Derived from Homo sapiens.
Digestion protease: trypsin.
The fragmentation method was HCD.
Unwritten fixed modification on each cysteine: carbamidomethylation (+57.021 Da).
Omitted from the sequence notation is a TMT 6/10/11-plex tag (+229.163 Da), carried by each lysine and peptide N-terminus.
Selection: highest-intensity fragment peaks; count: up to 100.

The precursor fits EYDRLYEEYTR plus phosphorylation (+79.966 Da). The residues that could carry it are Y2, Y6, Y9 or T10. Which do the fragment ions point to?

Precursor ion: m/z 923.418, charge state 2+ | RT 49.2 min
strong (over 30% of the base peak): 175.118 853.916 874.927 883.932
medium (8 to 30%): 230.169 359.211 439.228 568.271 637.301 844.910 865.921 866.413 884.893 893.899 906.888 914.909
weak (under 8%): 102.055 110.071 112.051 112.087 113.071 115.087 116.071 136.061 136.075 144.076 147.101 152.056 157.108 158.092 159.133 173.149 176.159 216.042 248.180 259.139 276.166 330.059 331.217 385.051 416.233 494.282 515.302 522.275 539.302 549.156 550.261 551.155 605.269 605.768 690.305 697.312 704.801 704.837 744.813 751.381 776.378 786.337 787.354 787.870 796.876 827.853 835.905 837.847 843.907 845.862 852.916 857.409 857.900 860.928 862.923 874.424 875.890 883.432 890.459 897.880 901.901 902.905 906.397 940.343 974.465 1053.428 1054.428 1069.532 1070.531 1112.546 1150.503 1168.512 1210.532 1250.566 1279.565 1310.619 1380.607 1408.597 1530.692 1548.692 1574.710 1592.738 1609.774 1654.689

Site: Y6. Peptide: EYDRLY(ph)EEYTR. y3+ at 439.228, y4+ at 568.271 and y5+ at 697.312 will fit Y6 but will not fit Y9. The modification must be on Y6, not on Y2, to fit b2+ at 522.275, y8++ at 605.269 and b3+ at 637.301. Ion(s) y2+ at 276.166, y3+ at 439.228 and y4+ at 568.271: match for Y6, no match for T10.

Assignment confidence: almost certain
Labelled peaks: 102.055 (E immonium); 112.087 (R-NH3 immonium); 136.075 (Y immonium); 157.108 (y1-H2O+); 158.092 (y1-NH3+); 175.118 (y1+); 216.042 (Y(ph) immonium); 230.169 (cleaved tag); 259.139 (y2-NH3+); 276.166 (y2+); 331.217 (a1+); 359.211 (b1+); 439.228 (y3+); 494.282 (a2+); 522.275 (b2+); 550.261 (y4-H2O+); 568.271 (y4+); 605.269 (y8++); 637.301 (b3+); 697.312 (y5+); 776.378 (b4-NH3+); 827.853 (b10-NH3++); 874.424 (precursor-H3PO4++); 914.909 (precursor-NH3++); 940.343 (y6+); 1053.428 (y7+); 1654.689 (b10-NH3+)